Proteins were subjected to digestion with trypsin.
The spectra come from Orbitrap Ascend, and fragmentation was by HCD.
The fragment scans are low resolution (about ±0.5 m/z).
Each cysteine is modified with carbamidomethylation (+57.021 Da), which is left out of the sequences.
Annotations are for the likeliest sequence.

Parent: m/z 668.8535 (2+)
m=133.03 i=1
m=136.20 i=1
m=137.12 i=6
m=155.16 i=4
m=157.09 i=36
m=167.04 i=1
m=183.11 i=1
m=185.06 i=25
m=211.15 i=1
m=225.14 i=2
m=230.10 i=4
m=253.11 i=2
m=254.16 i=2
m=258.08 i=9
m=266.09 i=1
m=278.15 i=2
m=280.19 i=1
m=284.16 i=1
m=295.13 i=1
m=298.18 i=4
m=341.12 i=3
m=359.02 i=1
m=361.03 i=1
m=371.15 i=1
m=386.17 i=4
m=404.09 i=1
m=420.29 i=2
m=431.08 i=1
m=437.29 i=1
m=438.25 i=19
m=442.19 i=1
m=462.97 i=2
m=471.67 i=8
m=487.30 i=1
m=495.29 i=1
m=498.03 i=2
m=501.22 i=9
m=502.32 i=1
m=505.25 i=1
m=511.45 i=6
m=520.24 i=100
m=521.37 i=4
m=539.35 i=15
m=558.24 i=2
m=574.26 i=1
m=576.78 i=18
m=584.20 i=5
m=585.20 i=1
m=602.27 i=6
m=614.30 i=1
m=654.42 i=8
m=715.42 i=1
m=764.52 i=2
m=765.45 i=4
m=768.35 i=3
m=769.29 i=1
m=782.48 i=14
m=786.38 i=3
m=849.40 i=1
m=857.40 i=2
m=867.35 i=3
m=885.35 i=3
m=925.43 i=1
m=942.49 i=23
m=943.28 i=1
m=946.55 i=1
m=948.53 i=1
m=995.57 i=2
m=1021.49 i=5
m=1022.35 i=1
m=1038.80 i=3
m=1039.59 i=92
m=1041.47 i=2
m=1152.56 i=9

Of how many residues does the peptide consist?
A total of 12 residues.

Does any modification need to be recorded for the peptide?
Yes. Reportable: a heavy SILAC label on K12.

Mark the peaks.
155.16,y1
254.16,y2
341.12,y3
438.25,y4
539.35,y5
654.42,y6
782.48,y7
942.49,y8
471.67,y8²⁺
1039.59,y9
520.24,y9²⁺
1152.56,y10
576.78,y10²⁺
185.06,b2
298.18,b3
137.12,y1-H2O
765.45,y7-NH3
1021.49,y9-H2O
157.09,a2
1022.35,y9-H2O isotope

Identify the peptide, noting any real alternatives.
AILPCQDTPSVK(+8)
Estimated probability: 99%

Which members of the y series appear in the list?
y1, y2, y3, y4, y5, y6, y7, y8, y9 and y10.

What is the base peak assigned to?
m/z 520.24 corresponds to y9²⁺, i.e. the last 9 residues (PCQDTPSVK), charge 2+.

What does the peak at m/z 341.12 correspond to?
The ion y3 gives the peak at m/z 341.12; it corresponds to the last 3 residues (SVK), charge 1+.

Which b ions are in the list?
b2 and b3.